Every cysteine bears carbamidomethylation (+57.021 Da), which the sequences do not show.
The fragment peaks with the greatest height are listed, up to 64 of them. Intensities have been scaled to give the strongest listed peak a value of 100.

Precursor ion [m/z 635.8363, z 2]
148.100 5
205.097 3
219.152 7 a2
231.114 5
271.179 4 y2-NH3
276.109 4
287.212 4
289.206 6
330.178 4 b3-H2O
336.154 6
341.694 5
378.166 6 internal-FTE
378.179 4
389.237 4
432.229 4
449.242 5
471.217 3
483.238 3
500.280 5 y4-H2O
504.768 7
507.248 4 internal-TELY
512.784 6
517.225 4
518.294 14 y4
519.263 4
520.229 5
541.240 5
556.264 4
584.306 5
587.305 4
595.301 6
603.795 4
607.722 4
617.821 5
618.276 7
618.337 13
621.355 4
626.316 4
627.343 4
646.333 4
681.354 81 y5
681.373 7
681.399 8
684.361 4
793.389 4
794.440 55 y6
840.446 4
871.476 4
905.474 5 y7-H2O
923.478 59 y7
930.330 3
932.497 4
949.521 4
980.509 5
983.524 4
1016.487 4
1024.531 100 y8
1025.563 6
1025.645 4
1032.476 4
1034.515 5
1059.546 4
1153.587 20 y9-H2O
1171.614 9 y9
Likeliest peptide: VFTELYTELR
ID confidence: 0.99
Runners-up: none in contention
Molecular formula: C59H91N13O18 | Mass error: -1.9 ppm | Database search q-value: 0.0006 | Residues the ladder does not order: T7-R10

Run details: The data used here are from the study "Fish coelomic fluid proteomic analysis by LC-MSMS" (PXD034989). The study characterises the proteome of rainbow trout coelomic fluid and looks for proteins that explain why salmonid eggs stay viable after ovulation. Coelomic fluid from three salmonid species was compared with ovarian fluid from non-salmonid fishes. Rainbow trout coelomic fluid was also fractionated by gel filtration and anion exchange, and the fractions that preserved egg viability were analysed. Proteolysis was carried out with trypsin. Spectrometer: timsTOF Pro.